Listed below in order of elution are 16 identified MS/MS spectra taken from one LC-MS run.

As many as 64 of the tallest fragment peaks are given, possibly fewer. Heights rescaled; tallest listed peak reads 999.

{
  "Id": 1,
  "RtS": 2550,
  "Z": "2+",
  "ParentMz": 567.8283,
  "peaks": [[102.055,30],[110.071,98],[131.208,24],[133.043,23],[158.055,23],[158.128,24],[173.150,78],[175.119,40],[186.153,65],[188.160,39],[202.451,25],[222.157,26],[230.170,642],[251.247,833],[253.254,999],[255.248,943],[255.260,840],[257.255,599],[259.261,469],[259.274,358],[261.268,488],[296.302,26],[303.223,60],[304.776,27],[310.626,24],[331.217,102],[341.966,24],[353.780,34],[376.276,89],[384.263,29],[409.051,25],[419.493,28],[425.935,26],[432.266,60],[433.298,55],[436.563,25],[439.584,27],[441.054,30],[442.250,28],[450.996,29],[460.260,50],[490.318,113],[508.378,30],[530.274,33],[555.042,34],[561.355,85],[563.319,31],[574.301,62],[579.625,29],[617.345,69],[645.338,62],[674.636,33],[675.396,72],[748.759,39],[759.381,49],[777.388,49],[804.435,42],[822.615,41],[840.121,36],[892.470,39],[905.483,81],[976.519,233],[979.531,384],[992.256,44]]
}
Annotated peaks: 376.276 = y1+ | 433.298 = y2+ | 490.318 = y3+ | 561.355 = y4+ | 675.396 = y5+ | 804.435 = y6+ | 331.217 = b1+ | 460.260 = b2+ | 574.301 = b3+ | 645.338 = b4+ | 759.381 = b6+ | 442.250 = b2-H2O+ | 303.223 = a1+ | 432.266 = a2+ | 617.345 = a4+ | 102.055 = imm. E | 230.170 = whole tag
Ranking: {"[+229.1629]-TENAGGK[+229.1629]": "strong"}

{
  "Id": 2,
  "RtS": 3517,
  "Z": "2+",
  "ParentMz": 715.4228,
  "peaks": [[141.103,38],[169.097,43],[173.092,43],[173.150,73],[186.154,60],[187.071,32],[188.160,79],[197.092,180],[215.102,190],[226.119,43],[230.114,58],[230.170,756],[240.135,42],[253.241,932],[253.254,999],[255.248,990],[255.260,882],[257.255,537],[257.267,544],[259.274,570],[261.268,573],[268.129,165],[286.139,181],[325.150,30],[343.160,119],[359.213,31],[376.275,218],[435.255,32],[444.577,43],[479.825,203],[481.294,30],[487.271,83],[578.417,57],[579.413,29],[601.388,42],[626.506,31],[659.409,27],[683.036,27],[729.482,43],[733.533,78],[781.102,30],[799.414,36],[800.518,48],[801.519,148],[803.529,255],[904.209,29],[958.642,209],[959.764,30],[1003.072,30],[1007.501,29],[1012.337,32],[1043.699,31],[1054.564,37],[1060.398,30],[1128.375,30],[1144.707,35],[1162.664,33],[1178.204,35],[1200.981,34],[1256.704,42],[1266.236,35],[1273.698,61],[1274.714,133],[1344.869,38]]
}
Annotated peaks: 376.275 = y1+ | 733.533 = y2+ | 958.642 = y4+ | 479.825 = y4++ | 1144.707 = y6+ | 215.102 = b2+ | 286.139 = b3+ | 343.160 = b4+ | 1054.564 = b8+ | 197.092 = b2-H2O+ | 268.129 = b3-H2O+ | 325.150 = b4-H2O+ | 230.170 = whole tag
Ranking: {"[+42.0106]-ATAGEPQK[+229.1629]K[+229.1629]": "very strong"}

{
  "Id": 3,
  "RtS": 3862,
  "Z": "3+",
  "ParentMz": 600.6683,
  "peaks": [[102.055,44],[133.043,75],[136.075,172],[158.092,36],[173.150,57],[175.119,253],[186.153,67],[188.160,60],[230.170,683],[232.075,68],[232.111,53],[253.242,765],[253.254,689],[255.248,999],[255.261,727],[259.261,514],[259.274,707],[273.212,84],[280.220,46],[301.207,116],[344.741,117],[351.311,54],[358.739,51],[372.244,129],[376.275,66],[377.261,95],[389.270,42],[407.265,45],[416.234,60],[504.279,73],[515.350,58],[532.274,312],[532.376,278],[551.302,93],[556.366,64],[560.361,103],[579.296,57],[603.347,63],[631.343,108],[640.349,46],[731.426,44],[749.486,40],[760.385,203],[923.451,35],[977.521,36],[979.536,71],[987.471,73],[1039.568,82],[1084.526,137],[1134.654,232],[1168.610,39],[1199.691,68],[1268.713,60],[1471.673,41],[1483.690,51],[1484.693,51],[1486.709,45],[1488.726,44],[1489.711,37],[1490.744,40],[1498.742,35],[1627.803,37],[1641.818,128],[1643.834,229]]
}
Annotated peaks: 175.119 = y1+ | 532.274 = y4+ | 987.471 = y8+ | 1084.526 = y9+ | 358.739 = b2++ | 407.265 = b3++ | 1268.713 = b7+ | 158.092 = y1-NH3+ | 102.055 = imm. E | 230.170 = whole tag
Ranking: {"[+229.1629]-K[+229.1629]EPPTQEEIDR": "strong"}

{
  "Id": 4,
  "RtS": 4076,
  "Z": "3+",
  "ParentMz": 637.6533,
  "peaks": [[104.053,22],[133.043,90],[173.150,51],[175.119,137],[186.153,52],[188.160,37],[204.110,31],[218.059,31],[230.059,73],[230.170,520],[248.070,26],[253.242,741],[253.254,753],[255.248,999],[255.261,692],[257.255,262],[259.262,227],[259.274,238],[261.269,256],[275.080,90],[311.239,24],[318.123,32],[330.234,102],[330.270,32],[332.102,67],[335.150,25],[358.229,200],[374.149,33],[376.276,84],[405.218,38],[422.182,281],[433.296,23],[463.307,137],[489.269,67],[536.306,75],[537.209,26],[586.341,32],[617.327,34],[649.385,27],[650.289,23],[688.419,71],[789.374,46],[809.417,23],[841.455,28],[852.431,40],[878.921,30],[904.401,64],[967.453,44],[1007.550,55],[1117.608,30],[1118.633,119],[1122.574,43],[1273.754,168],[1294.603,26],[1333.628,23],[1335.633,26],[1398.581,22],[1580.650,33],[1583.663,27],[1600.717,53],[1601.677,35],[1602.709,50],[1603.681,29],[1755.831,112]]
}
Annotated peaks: 175.119 = y1+ | 335.150 = y2+ | 422.182 = y3+ | 537.209 = y4+ | 650.289 = y5+ | 1007.550 = y6+ | 1122.574 = y7+ | 358.229 = b1+ | 489.269 = b2+ | 617.327 = b3+ | 789.374 = b5+ | 904.401 = b6+ | 318.123 = y2-NH3+ | 330.234 = a1+ | 104.053 = imm. M | 133.043 = imm. C(cam) | 230.170 = whole tag
Ranking: {"[+229.1629]-QMQGDDK[+229.1629]LDSC[+57.0215]R": "strong"}

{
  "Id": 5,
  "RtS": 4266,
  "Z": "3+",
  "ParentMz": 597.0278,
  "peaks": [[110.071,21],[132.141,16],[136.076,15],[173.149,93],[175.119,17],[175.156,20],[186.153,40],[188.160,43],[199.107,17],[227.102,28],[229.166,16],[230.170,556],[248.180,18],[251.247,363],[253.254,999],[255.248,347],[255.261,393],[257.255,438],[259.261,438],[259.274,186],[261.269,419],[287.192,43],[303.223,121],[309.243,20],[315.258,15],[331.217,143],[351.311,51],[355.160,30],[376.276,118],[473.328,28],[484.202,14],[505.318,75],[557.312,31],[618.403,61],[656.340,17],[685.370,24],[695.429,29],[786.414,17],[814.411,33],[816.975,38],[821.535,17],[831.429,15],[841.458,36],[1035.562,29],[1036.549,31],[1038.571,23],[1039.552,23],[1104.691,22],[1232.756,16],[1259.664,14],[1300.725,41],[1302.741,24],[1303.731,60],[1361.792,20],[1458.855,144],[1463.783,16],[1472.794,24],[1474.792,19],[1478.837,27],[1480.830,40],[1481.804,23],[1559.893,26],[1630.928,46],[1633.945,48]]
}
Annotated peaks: 376.276 = y1+ | 505.318 = y2+ | 618.403 = y3+ | 1104.691 = y5+ | 1232.756 = y6+ | 1361.792 = y7+ | 1458.855 = y8+ | 331.217 = b1+ | 557.312 = b3+ | 685.370 = b4+ | 814.411 = b5+ | 303.223 = a1+ | 786.414 = a5+ | 230.170 = whole tag
Ranking: {"[+229.1629]-TPEQEK[+229.1629]IEK[+229.1629]": "strong"}

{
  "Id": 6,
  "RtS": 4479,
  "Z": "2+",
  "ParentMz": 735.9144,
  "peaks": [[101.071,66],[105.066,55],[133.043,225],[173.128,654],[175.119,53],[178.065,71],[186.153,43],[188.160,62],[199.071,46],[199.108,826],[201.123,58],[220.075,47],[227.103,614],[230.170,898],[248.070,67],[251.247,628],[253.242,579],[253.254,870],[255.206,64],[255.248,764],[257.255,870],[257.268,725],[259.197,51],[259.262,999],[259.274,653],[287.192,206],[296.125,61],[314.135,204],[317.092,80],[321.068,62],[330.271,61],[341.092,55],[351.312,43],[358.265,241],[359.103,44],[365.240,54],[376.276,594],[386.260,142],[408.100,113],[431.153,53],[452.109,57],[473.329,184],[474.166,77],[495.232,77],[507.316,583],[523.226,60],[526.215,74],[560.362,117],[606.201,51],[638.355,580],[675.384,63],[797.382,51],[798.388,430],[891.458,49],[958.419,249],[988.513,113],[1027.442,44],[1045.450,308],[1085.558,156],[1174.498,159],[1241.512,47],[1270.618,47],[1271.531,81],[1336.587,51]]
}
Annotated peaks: 376.276 = y1+ | 473.329 = y2+ | 560.362 = y3+ | 675.384 = y4+ | 891.458 = y6+ | 988.513 = y7+ | 1085.558 = y8+ | 287.192 = b1+ | 386.260 = b2+ | 259.197 = a1+ | 358.265 = a2+ | 230.170 = whole tag
Ranking: {"[+229.1629]-GVPPTDDSPK[+229.1629]": "strong"}

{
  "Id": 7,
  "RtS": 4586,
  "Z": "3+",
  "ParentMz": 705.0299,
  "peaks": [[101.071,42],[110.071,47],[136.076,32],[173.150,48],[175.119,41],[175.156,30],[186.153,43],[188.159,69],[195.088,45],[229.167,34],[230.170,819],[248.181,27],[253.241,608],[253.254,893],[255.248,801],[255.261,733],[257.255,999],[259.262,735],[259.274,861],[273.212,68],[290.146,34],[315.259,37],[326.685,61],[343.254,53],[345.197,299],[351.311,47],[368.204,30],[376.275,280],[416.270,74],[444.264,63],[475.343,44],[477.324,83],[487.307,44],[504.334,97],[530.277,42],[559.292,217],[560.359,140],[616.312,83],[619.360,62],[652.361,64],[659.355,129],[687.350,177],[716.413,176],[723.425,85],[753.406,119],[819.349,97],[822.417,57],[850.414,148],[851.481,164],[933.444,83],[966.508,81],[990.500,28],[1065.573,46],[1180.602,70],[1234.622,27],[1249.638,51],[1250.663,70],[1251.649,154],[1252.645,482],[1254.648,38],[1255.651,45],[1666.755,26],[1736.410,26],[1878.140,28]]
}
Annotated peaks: 376.275 = y1+ | 504.334 = y2+ | 619.360 = y3+ | 716.413 = y4+ | 343.254 = b1+ | 652.361 = b4+ | 326.685 = b4++ | 753.406 = b5+ | 487.307 = y2-NH3+ | 368.204 = b5-H2O++ | 315.259 = a1+ | 101.071 = imm. Q | 110.071 = imm. H | 230.170 = whole tag
Ranking: {"[+229.1629]-IHGDTVNDMGQPDQK[+229.1629]": "strong"}

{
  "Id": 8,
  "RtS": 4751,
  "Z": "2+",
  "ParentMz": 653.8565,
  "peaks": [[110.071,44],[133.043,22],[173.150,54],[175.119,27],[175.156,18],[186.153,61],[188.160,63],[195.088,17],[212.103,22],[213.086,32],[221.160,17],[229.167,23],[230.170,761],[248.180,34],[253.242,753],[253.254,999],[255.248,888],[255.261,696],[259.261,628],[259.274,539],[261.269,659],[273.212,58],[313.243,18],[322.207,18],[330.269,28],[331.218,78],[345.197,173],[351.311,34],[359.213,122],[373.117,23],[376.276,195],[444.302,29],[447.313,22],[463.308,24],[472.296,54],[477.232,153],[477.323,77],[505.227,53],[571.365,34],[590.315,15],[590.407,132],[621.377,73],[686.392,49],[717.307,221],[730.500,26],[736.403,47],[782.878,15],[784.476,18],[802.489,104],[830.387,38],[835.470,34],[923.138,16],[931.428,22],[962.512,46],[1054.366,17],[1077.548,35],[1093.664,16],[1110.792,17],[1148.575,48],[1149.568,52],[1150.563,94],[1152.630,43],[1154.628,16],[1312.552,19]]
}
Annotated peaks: 376.276 = y1+ | 477.323 = y2+ | 590.407 = y3+ | 802.489 = y5+ | 962.512 = y6+ | 345.197 = b1+ | 505.227 = b2+ | 717.307 = b4+ | 830.387 = b5+ | 784.476 = y5-H2O+ | 477.232 = a2+ | 133.043 = imm. C(cam) | 230.170 = whole tag
Ranking: {"[+229.1629]-DC[+57.0215]PDLTK[+229.1629]": "strong"}

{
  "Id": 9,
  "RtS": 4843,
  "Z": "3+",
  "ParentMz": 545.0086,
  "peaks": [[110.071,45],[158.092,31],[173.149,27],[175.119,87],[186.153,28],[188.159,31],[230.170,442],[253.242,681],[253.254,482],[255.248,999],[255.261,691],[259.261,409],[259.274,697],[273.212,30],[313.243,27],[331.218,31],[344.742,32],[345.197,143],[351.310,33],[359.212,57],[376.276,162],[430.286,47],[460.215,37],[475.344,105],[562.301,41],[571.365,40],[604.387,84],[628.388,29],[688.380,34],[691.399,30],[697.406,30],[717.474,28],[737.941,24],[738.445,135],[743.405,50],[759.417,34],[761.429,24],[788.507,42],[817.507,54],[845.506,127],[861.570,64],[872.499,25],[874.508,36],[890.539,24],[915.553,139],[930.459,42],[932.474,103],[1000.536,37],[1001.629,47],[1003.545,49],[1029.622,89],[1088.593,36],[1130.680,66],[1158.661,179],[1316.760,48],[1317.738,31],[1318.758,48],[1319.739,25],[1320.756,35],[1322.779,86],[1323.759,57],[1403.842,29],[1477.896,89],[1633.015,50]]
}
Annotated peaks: 376.276 = y1+ | 475.344 = y2+ | 604.387 = y3+ | 717.474 = y4+ | 788.507 = y5+ | 359.212 = b1+ | 845.506 = b3+ | 1029.622 = b5+ | 331.218 = a1+ | 817.507 = a3+ | 1633.015 = precursor+ | 230.170 = whole tag
Ranking: {"[+229.1629]-EK[+229.1629]EALEVK[+229.1629]": "strong"}

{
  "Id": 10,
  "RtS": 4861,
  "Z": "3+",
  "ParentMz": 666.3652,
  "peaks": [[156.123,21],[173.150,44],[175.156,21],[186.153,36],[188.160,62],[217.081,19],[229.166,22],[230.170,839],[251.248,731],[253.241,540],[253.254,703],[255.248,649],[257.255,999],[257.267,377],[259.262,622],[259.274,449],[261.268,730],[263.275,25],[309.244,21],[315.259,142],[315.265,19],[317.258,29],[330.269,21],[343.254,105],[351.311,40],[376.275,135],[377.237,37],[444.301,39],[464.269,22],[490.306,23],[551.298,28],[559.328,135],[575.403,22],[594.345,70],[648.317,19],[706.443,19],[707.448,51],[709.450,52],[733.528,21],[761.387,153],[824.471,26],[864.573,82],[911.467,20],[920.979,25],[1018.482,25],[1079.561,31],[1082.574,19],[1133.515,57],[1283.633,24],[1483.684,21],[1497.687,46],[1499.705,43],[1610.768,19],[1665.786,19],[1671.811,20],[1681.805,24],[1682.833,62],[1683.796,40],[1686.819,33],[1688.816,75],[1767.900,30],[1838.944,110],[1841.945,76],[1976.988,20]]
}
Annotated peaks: 376.275 = y1+ | 733.528 = y2+ | 864.573 = y3+ | 490.306 = y4++ | 343.254 = b1+ | 444.301 = b2+ | 559.328 = b3+ | 761.387 = b5+ | 1018.482 = b7+ | 1133.515 = b8+ | 315.259 = a1+ | 230.170 = whole tag
Ranking: {"[+229.1629]-ITDSDQEDMK[+229.1629]K[+229.1629]": "strong"}

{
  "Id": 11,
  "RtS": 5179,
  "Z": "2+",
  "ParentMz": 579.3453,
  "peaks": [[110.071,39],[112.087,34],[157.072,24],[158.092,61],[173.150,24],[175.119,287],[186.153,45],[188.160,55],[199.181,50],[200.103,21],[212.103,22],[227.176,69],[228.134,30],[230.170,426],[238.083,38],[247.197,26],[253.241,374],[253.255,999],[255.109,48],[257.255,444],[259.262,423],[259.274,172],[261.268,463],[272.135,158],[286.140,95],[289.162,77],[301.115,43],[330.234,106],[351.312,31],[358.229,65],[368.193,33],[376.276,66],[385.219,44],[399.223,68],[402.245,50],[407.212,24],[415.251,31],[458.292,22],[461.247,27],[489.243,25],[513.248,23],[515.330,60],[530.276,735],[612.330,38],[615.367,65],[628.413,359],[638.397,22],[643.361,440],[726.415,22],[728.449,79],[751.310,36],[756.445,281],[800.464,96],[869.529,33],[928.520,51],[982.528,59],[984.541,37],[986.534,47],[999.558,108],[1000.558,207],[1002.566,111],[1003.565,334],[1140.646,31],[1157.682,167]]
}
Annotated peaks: 175.119 = y1+ | 289.162 = y2+ | 402.245 = y3+ | 515.330 = y4+ | 628.413 = y5+ | 800.464 = y7+ | 358.229 = b1+ | 415.251 = b2+ | 530.276 = b3+ | 643.361 = b4+ | 756.445 = b5+ | 869.529 = b6+ | 158.092 = y1-NH3+ | 272.135 = y2-NH3+ | 385.219 = y3-NH3+ | 726.415 = y6-NH3+ | 513.248 = b3-NH3+ | 330.234 = a1+ | 615.367 = a4+ | 728.449 = a5+ | 1157.682 = precursor+ | 286.140 = internal GDI | 399.223 = internal GDIL | 112.087 = imm. R-NH3 | 230.170 = whole tag
Ranking: {"[+229.1629]-QGDILLNR": "very strong"}

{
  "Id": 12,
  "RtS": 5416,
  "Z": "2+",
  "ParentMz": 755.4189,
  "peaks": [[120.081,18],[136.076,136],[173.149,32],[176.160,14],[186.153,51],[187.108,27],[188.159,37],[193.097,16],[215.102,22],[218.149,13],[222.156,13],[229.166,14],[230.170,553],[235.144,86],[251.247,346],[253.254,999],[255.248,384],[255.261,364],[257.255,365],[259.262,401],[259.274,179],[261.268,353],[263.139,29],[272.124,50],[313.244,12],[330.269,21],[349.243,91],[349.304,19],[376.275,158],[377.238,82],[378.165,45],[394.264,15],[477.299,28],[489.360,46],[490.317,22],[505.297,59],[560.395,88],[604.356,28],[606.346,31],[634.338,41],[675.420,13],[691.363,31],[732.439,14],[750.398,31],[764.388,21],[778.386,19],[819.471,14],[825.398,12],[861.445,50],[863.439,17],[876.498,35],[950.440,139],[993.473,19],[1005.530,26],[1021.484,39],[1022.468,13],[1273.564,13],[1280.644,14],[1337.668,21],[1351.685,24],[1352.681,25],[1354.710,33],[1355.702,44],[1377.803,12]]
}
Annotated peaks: 376.275 = y1+ | 489.360 = y2+ | 560.395 = y3+ | 675.420 = y4+ | 732.439 = y5+ | 819.471 = y6+ | 876.498 = y7+ | 1005.530 = y8+ | 377.238 = b1+ | 505.297 = b2+ | 634.338 = b3+ | 691.363 = b4+ | 778.386 = b5+ | 950.440 = b7+ | 1021.484 = b8+ | 349.243 = a1+ | 477.299 = a2+ | 606.346 = a3+ | 750.398 = a5+ | 120.081 = imm. F | 230.170 = whole tag
Ranking: {"[+229.1629]-FQEGSGDAIK[+229.1629]": "very strong"}

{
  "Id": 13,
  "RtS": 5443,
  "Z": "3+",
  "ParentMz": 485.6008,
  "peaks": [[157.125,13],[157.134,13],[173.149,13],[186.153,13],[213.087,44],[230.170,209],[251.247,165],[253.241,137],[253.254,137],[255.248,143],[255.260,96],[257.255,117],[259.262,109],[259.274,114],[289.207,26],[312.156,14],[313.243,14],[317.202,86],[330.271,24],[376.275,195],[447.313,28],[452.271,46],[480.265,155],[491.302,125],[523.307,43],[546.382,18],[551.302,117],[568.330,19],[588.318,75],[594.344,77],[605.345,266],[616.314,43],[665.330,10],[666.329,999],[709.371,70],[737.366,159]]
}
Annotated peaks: 376.275 = y1+ | 491.302 = y2+ | 605.345 = y3+ | 317.202 = b1+ | 480.265 = b2+ | 551.302 = b3+ | 666.329 = b4+ | 737.366 = b5+ | 588.318 = y3-NH3+ | 289.207 = a1+ | 452.271 = a2+ | 523.307 = a3+ | 709.371 = a5+ | 230.170 = whole tag
Ranking: {"[+229.1629]-SYADAINDK[+229.1629]": "very strong"}

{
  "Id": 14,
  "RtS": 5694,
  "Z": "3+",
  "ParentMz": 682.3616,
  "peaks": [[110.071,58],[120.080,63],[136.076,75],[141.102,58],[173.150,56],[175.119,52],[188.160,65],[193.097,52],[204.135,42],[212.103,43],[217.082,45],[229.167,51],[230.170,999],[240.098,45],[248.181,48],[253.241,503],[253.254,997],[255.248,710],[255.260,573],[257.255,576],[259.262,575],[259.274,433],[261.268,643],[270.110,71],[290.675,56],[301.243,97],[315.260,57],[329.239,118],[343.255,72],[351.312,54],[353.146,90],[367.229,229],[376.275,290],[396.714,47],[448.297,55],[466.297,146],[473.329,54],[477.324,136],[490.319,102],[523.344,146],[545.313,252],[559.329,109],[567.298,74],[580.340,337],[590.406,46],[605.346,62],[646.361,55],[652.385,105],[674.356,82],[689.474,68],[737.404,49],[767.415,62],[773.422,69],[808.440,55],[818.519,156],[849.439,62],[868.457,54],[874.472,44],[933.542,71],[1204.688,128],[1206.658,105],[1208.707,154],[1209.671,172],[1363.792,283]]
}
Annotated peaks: 376.275 = y1+ | 523.344 = y2+ | 652.385 = y3+ | 767.415 = y4+ | 868.457 = y5+ | 367.229 = b1+ | 466.297 = b2+ | 580.340 = b3+ | 290.675 = b3++ | 396.714 = b5++ | 849.439 = b6+ | 110.071 = imm. H | 120.080 = imm. F | 230.170 = whole tag
Ranking: {"[+229.1629]-HVNPDGTINTDEFK[+229.1629]": "strong"}

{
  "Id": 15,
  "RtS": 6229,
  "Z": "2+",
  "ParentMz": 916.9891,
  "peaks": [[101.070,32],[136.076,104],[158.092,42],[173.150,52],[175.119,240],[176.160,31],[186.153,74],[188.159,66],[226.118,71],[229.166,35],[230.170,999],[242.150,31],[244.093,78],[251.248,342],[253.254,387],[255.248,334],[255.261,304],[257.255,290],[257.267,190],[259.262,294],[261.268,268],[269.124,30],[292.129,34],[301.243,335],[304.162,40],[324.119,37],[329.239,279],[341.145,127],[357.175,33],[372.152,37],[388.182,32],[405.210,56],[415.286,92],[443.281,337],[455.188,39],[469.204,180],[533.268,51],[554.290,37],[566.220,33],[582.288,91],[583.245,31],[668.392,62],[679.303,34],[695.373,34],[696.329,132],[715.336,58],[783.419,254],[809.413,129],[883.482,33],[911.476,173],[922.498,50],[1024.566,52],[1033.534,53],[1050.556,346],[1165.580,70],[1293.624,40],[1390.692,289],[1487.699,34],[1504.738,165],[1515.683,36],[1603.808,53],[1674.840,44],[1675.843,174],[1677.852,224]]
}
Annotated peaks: 175.119 = y1+ | 304.162 = y2+ | 405.210 = y3+ | 533.268 = y4+ | 696.329 = y5+ | 809.413 = y6+ | 922.498 = y7+ | 1050.556 = y8+ | 1165.580 = y9+ | 1390.692 = y11+ | 1504.738 = y12+ | 329.239 = b1+ | 443.281 = b2+ | 668.392 = b4+ | 783.419 = b5+ | 911.476 = b6+ | 1024.566 = b7+ | 158.092 = y1-NH3+ | 388.182 = y3-NH3+ | 679.303 = y5-NH3+ | 1033.534 = y8-NH3+ | 1487.699 = y12-NH3+ | 301.243 = a1+ | 415.286 = a2+ | 883.482 = a6+ | 341.145 = internal PQD | 357.175 = internal DQI | 372.152 = internal QDQ | 455.188 = internal NPQD | 469.204 = internal PQDQ | 582.288 = internal PQDQI | 695.373 = internal PQDQIL | 101.070 = imm. Q | 136.076 = imm. Y | 230.170 = whole tag
Ranking: {"[+229.1629]-VNPQDQILYQTER": "very strong"}

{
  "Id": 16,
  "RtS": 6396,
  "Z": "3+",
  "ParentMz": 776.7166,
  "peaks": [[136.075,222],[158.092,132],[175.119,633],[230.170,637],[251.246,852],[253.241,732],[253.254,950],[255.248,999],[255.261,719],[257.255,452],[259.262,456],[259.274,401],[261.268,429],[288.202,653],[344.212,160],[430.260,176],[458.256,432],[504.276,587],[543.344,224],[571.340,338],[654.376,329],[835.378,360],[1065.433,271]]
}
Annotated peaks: 175.119 = y1+ | 288.202 = y2+ | 504.276 = y4+ | 835.378 = y7+ | 1065.433 = y9+ | 344.212 = b1+ | 458.256 = b2+ | 571.340 = b3+ | 158.092 = y1-NH3+ | 654.376 = b4-CH4SO+ | 430.260 = a2+ | 543.344 = a3+ | 136.075 = imm. Y | 230.170 = whole tag
Ranking: {"[+229.1629]-NNLM[+15.9949]ILYRDDSEDSEIR": "very strong"}

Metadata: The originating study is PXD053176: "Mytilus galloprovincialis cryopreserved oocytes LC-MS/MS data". Species of origin: Mytilus galloprovincialis. Sample details: material: oocytes; multiplexed conditions: seawater control, DMSO 1.5 M, ethylene glycol 1.5 M, each cryoprotectant with flash freezing or monitored slow freezing; fraction: 3. Protease used: trypsin. Acquired on LTQ Orbitrap Elite.